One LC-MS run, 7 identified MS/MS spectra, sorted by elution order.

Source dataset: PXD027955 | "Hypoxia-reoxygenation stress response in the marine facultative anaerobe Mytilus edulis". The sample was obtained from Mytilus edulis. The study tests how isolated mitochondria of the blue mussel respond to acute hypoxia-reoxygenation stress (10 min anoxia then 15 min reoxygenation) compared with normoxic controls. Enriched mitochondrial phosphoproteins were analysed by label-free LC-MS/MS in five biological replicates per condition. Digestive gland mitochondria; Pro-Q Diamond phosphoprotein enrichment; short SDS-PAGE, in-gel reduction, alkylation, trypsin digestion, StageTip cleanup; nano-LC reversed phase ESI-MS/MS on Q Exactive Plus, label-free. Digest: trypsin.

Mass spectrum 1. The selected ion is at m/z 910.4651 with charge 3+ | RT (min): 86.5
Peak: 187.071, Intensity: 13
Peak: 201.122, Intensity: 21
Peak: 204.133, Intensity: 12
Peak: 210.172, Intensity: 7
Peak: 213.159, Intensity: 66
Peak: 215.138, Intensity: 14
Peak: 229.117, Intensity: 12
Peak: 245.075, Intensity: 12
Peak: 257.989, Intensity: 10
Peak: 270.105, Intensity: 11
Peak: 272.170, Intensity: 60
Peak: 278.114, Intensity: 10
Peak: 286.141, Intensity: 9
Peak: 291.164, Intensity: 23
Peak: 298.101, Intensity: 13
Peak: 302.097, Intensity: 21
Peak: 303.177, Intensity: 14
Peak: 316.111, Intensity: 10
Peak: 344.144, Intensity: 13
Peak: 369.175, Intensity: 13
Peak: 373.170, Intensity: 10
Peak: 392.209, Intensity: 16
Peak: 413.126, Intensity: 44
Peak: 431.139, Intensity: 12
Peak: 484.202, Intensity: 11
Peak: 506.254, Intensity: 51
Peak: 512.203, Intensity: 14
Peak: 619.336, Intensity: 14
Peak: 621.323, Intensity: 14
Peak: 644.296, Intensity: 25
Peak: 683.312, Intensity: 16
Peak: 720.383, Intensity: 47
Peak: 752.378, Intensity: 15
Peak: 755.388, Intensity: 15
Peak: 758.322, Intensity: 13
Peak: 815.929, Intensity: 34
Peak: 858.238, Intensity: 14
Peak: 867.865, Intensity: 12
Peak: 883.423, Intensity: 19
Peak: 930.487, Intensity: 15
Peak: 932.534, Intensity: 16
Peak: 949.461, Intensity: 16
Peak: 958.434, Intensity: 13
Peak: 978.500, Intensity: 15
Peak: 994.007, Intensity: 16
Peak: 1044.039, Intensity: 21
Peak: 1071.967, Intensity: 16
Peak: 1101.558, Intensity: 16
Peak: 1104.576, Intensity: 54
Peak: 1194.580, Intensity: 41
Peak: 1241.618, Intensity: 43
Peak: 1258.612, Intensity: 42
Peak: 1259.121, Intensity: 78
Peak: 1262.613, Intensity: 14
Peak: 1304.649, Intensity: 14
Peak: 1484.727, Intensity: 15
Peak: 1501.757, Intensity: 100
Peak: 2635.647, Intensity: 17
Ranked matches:
* VIEGEDVEDIKPYHGDIVTINTSGK via the M+1 peak (confident, 99%)
Bonds covered: 12 of 24
Identified fragments:
204.133 → y2
213.159 → b2
291.164 → y3
298.101 → internal EGE-H2O
302.097 → internal GED
316.111 → internal EGE
344.144 → internal EDV
392.209 → y4
431.139 → internal EGED
506.254 → y5
619.336 → y6
621.323 → y12++
683.312 → internal PYHGDI
720.383 → y7
932.534 → y9
994.007 → y18++
1104.576 → y11
1258.612 → y23++
1259.121 → y23++ isotope
1484.727 → y14-NH3
1501.757 → y14

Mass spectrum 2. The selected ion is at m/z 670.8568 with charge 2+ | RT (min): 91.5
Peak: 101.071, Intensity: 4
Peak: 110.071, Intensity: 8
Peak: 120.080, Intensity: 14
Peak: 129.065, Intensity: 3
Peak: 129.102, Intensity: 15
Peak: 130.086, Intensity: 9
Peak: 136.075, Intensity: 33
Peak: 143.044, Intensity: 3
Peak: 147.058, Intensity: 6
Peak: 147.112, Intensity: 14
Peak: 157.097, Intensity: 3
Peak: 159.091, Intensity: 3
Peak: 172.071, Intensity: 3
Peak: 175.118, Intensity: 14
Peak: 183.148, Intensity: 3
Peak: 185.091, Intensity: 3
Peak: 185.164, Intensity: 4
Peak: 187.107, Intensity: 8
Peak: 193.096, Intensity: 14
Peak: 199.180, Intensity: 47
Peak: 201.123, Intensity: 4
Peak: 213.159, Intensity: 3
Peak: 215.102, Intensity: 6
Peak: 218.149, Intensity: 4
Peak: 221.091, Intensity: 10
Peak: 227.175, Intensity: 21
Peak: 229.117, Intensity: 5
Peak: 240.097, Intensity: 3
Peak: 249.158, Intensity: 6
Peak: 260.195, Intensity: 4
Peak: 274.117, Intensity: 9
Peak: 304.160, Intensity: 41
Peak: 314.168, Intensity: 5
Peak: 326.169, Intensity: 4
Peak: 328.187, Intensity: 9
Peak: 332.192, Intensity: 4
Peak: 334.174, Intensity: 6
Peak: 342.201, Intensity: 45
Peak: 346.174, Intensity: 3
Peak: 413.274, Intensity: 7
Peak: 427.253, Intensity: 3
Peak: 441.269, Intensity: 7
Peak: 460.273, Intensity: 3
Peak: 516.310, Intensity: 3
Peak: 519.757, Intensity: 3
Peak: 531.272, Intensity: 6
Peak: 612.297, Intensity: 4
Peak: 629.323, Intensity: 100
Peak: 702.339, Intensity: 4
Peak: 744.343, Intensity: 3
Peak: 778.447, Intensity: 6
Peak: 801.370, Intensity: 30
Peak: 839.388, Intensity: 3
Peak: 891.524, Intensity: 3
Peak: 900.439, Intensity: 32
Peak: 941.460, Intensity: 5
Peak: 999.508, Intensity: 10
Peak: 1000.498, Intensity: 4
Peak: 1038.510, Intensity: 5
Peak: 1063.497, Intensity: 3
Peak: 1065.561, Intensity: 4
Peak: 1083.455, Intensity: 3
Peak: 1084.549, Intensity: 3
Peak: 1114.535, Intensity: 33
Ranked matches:
* IIN[+0.9840]VVGDPIDER (confident, 99%)
Bonds covered: 8 of 11
Identified fragments:
129.102 → internal VG-CO
157.097 → internal VG
175.118 → y1
187.107 → internal N[+0.9840]V-CO
199.180 → a2
201.123 → internal IN[+0.9840]-CO
215.102 → internal N[+0.9840]V
227.175 → b2
229.117 → internal IN[+0.9840]
304.160 → y2
314.168 → internal N[+0.9840]VV
326.169 → internal DPI
328.187 → internal IN[+0.9840]V
342.201 → b3
413.274 → a4
427.253 → internal IN[+0.9840]VV
441.269 → b4
612.297 → y5-NH3
629.323 → y5
744.343 → y6
801.370 → y7
900.439 → y8
999.508 → y9
1114.535 → y10

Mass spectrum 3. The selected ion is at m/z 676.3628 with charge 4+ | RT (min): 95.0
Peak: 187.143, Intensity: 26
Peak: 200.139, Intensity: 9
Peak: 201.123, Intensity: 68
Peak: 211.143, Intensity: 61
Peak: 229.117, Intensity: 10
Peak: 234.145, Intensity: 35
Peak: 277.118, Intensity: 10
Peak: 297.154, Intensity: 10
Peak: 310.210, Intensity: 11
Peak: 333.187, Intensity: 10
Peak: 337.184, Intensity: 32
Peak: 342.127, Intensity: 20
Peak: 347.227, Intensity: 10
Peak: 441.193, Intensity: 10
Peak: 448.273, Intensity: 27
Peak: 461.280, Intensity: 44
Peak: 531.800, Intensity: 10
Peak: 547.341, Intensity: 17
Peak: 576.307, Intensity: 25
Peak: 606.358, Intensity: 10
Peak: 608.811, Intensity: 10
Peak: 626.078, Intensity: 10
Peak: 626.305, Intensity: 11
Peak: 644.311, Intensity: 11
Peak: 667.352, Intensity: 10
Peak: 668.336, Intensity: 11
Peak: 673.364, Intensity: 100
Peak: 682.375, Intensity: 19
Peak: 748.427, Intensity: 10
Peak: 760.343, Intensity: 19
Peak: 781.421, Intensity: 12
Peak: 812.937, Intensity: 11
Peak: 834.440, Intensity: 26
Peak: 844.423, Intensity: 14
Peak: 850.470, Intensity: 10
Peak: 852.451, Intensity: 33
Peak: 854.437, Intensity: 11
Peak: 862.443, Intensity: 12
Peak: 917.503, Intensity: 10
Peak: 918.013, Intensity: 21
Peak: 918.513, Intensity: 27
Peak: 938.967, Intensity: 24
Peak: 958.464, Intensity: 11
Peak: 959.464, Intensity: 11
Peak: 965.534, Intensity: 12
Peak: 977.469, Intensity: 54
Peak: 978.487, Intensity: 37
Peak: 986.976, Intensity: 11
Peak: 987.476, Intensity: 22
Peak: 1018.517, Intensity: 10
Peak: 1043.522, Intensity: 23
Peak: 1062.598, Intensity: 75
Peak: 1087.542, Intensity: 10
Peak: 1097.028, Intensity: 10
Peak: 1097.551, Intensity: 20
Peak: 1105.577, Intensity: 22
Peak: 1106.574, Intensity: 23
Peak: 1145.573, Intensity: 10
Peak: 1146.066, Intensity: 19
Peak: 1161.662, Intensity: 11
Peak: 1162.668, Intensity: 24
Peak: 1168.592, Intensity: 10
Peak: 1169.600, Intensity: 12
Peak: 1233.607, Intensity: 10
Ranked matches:
* TVPLVNTVKDWDVQKDDAEVTLSK via the M+2 peak (fairly confident, 90%)
Bonds covered: 11 of 23
Identified fragments:
201.123 → b2
234.145 → y2
310.210 → internal VPL
347.227 → y3
448.273 → y4
547.341 → y5
606.358 → b6-H2O
608.811 → y11-NH3++
626.305 → y16+++
844.423 → y8-H2O
862.443 → y8
938.967 → y16++
959.464 → y9-H2O
977.469 → y9
1087.542 → y10-H2O
1105.577 → y10
1106.574 → y10 isotope
1145.573 → y20++
1146.066 → y20++ isotope
1168.592 → b21-H2O++
1233.607 → y11

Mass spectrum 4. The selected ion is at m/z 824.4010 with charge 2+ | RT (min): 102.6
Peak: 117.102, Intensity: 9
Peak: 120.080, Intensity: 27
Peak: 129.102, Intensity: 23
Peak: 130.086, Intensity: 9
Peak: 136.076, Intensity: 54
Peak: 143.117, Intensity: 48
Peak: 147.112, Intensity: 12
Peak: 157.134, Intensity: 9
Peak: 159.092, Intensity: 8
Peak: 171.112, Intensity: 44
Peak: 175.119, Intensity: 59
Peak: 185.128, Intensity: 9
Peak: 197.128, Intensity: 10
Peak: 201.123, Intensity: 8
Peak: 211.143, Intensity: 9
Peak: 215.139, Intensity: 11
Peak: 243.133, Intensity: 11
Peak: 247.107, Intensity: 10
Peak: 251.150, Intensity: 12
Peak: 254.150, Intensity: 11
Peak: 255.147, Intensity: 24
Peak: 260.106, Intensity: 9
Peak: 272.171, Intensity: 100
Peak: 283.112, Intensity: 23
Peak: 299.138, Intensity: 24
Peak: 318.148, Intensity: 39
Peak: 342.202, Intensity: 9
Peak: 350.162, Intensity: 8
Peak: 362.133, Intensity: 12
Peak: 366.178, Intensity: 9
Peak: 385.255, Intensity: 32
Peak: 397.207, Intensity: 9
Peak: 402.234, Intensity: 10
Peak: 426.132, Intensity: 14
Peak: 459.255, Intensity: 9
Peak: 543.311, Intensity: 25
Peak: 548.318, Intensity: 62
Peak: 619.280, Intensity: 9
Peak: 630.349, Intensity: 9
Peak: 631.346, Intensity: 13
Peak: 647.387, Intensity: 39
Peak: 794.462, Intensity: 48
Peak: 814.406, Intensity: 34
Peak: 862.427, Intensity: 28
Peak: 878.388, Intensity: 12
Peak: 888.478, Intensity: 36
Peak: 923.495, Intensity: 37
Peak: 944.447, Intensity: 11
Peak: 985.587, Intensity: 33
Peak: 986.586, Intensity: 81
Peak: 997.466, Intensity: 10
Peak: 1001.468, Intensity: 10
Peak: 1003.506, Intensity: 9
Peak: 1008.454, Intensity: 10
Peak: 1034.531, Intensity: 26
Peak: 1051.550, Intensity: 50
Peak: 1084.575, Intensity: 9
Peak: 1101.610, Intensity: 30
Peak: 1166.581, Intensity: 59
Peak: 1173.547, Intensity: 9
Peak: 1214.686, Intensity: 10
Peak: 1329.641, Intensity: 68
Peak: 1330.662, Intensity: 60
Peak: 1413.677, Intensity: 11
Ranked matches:
* GIM[+15.9949]YDQEFVYIPR via the M+1 peak (confident, 99%)
Bonds covered: 11 of 12
Identified fragments:
120.080 → imm(F)
136.076 → imm(Y)
143.117 → a2
171.112 → b2
175.119 → y1
211.143 → internal IP
254.150 → b3-CH4SO
255.147 → y2-NH3
272.171 → y2
318.148 → b3
385.255 → y3
426.132 → internal M[+15.9949]YD
548.318 → y4
647.387 → y5
794.462 → y6
923.495 → y7
1034.531 → y8-NH3
1051.550 → y8
1166.581 → y9
1329.641 → y10

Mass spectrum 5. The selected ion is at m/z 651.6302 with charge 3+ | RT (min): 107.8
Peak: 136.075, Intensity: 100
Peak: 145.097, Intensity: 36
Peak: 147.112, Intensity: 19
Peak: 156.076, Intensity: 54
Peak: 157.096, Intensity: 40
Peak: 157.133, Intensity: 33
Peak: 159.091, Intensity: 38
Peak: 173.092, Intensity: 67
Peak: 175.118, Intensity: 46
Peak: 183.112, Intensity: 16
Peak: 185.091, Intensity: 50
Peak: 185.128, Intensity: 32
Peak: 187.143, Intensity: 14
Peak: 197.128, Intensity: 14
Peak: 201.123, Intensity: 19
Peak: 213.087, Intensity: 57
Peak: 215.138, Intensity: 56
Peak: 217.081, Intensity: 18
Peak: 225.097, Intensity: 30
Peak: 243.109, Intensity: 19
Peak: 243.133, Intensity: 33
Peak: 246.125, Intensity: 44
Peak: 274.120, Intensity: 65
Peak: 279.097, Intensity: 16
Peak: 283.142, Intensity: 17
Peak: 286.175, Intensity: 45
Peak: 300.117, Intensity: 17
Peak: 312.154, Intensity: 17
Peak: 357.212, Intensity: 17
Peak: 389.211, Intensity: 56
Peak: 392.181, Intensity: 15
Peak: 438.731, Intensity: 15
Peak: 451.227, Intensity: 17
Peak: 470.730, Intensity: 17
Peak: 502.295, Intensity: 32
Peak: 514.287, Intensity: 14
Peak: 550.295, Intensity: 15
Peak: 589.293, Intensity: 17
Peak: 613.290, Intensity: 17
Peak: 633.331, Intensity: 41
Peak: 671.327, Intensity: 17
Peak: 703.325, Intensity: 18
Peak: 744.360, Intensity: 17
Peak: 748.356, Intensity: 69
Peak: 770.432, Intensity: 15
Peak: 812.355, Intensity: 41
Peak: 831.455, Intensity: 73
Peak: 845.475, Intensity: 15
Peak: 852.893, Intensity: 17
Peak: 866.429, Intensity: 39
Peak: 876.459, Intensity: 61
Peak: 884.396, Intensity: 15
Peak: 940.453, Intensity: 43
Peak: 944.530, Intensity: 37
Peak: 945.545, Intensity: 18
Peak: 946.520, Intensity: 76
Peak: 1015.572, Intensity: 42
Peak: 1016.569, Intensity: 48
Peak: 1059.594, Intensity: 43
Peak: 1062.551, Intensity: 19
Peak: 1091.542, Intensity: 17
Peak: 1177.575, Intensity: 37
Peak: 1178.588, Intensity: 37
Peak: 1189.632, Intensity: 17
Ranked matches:
* SPDTFYDSVKDM[+15.9949]VFER via the M+1 peak (fairly confident, 90%)
Bonds covered: 7 of 15
Identified fragments:
136.075 → imm(Y)
157.096 → a2
175.118 → y1
185.091 → b2
300.117 → b3
438.731 → y7-CH4SO++
451.227 → y3
470.730 → y7++
550.295 → y4
633.331 → y5-CH4SO
748.356 → y6-CH4SO
812.355 → y6
884.396 → y14++
940.453 → y7
1062.551 → y9-CH4SO
1177.575 → y10-CH4SO
1178.588 → y10-CH4SO isotope

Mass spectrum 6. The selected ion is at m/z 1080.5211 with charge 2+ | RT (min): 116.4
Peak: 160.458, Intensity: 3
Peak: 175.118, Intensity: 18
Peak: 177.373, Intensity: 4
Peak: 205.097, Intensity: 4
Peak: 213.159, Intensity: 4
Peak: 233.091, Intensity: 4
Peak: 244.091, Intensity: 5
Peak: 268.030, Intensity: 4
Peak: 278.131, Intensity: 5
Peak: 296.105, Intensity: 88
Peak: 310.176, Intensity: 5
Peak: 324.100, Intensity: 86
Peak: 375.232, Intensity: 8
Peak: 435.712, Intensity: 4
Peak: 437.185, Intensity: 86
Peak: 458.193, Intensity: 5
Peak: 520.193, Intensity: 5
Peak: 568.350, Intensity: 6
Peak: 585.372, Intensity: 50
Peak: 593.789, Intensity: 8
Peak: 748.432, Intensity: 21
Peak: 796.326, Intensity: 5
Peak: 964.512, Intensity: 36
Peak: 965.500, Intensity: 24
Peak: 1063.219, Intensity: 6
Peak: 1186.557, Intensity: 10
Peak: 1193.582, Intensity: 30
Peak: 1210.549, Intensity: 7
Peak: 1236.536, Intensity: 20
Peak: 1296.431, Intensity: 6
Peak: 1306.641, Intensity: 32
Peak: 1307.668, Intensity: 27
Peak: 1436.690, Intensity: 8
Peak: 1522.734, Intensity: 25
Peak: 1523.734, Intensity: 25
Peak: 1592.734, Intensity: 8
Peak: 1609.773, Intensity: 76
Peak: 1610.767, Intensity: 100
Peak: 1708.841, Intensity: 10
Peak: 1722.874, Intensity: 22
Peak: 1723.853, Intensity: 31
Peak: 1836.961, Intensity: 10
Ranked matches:
* C[+57.0215]YLISSELNDSEYPISLR via the M+1 peak (confident, 99%)
Bonds covered: 11 of 17
Identified fragments:
175.118 → y1
296.105 → a2
324.100 → b2
375.232 → y3
437.185 → b3
568.350 → y5-NH3
585.372 → y5
748.432 → y6
964.512 → y8
1193.582 → y10
1306.641 → y11
1522.734 → y13
1523.734 → y13 isotope
1592.734 → y14-NH3
1609.773 → y14
1610.767 → y14 isotope
1722.874 → y15

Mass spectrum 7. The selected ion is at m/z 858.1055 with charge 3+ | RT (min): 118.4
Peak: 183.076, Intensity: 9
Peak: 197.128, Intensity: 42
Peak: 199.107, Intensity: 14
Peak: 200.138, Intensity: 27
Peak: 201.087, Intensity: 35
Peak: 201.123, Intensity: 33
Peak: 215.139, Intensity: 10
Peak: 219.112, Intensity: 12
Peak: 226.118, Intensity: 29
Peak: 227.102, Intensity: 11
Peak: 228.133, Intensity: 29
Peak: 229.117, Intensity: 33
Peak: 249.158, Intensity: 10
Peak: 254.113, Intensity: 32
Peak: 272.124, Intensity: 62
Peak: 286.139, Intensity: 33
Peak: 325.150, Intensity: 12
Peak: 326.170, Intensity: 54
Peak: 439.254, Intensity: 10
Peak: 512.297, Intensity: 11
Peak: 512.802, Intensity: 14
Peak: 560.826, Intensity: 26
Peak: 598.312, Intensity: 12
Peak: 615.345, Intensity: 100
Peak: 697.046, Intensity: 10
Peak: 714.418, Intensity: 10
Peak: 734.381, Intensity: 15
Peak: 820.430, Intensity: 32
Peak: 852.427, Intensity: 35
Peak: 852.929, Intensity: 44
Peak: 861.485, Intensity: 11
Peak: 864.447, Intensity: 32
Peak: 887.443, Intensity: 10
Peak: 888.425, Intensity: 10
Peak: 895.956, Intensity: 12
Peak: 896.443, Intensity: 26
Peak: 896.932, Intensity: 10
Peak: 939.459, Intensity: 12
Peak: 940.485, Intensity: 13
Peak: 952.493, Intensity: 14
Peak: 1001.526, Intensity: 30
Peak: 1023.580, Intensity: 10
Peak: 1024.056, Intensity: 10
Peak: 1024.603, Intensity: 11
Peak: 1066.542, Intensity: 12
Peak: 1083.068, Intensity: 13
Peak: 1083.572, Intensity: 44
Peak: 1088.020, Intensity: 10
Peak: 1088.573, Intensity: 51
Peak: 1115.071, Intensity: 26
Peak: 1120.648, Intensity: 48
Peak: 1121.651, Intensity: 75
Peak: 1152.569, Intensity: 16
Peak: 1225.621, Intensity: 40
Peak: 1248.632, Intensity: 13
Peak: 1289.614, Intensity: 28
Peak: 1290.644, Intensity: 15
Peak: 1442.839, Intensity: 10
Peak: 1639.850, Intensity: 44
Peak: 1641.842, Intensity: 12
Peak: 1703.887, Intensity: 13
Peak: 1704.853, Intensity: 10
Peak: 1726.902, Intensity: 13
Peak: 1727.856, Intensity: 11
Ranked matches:
* EAAAPVELSPFGLHSGM[+15.9949]FVPTLER via the M+1 peak (confident, 99%)
Bonds covered: 12 of 23
Identified fragments:
183.076 → b2-H2O
201.087 → b2
254.113 → b3-H2O
272.124 → b3
325.150 → b4-H2O
326.170 → internal PVE
439.254 → internal PVEL
598.312 → y5-NH3
615.345 → y5
714.418 → y6
820.430 → y15-CH4SO++
852.427 → y15++
852.929 → y15++ isotope
861.485 → y7
887.443 → y16-NH3++
895.956 → y16++
952.493 → y17++
1066.542 → y19++
1083.068 → y20-CH4SO++
1083.572 → y20-CH4SO++ isotope
1088.573 → y10-CH4SO
1115.071 → y20++
1152.569 → y10
1289.614 → y11
1639.850 → y15-CH4SO
1703.887 → y15